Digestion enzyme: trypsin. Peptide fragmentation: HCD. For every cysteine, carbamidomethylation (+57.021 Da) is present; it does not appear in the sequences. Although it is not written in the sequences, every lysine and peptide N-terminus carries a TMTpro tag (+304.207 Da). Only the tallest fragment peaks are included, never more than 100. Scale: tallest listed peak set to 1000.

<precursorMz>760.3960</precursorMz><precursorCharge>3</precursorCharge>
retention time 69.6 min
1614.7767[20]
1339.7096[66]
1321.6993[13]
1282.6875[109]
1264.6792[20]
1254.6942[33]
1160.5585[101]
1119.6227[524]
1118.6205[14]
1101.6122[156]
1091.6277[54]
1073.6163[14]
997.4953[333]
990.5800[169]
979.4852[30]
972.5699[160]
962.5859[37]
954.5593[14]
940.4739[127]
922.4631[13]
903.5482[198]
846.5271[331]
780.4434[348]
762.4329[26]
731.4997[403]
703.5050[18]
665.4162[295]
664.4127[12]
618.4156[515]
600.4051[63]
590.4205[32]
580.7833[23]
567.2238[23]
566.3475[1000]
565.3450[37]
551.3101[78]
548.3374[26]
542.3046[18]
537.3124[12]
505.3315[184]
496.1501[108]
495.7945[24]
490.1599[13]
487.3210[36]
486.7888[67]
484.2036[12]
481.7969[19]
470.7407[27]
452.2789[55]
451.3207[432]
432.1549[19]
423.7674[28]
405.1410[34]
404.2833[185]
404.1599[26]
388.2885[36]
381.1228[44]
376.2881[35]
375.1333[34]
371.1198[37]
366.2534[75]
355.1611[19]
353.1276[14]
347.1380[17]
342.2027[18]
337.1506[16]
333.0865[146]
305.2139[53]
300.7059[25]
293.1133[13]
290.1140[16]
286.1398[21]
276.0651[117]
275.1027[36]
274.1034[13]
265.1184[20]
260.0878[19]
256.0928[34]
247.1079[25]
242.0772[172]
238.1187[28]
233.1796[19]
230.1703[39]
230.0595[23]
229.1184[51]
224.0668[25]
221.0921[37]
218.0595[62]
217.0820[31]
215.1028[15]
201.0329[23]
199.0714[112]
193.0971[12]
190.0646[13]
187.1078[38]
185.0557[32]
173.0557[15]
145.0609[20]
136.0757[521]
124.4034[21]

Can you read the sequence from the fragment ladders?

The precursor sits at m/z 760.3960 with charge 3+, so the neutral mass is 2278.166 Da.

y ladder (C-terminus first), start = water + proton (19.018):
y1 451.3207: +432.3029 = K(+304.21)
y2 566.3475: +115.0268 = D
y3 665.4162: +99.0687 = V
y4 780.4434: +115.0272 = D
y5 940.4739: +160.0305 = C(+57.02)
y6 997.4953: +57.0214 = G
y7 1160.5585: +163.0632 = Y
MH+ minus the last y ion: 1118.61 = a gap, left open

b ions, from the N-terminus, starting at a proton (1.007):
b1 404.2833: +403.2760 = V with the terminal +304.21
b2 505.3315: +101.0482 = T
b3 618.4156: +113.0841 = L/I
b4 731.4997: +113.0841 = L/I
b5 846.5271: +115.0274 = D
b6 903.5482: +57.0211 = G
b7 990.5800: +87.0318 = S
b8 1119.6227: +129.0427 = E
b9 1282.6875: +163.0648 = Y
b10 1339.7096: +57.0221 = G
b12 1614.7767: +275.0671 = a gap (could be C(+57.02) + D, in either order)
Whole peptide (MH+, less water) minus the last b ion: 646.39 = a gap, left open

Spectrum assigned to VTLLDGSEYGCDVDK (calc. 2278.165 Da). The masses do not tell L from I, so that choice is not read from the ladders.

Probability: 99%
Marked peaks: 136.08: imm(Y) | 145.06: internal GS | 173.06: internal DG | 187.11: internal DV-CO | 190.06: internal GC-CO | 193.10: internal YG-CO | 199.07: internal SE-H2O | 215.10: internal DV | 217.08: internal SE | 218.06: internal GC | 221.09: internal YG | 229.12: internal LD | 242.08: internal DGS-H2O | 256.09: internal GSE-H2O | 260.09: internal DGS | 265.12: internal EY-CO | 274.10: internal GSE | 275.10: internal EY-H2O | 276.07: internal CD | 286.14: internal LDG | 293.11: internal EY | 305.21: intact tag | 333.09: internal GCD | 342.20: internal LLD | 375.13: internal CDV | 376.29: a1+ | 381.12: internal YGC | 404.28: b1+ | 432.15: internal GCDV | 451.32: y1+ | 470.74: y5++ | 487.32: b2-H2O+ | 490.16: internal CDVD | 496.15: internal YGCD | 505.33: b2+ | 548.34: y2-H2O+ | 566.35: y2+ | 580.78: y7++ | 590.42: a3+ | 600.41: b3-H2O+ | 618.42: b3+ | 665.42: y3+ | 703.51: a4+ | 731.50: b4+ | 762.43: y4-H2O+ | 780.44: y4+ | 846.53: b5+ | 903.55: b6+ | 922.46: y5-H2O+ | 940.47: y5+ | 962.59: a7+ | 972.57: b7-H2O+ | 979.49: y6-H2O+ | 990.58: b7+ | 997.50: y6+ | 1091.63: a8+ | 1101.61: b8-H2O+ | 1119.62: b8+ | 1160.56: y7+ | 1254.69: a9+ | 1264.68: b9-H2O+ | 1282.69: b9+ | 1321.70: b10-H2O+ | 1339.71: b10+ | 1614.78: b12+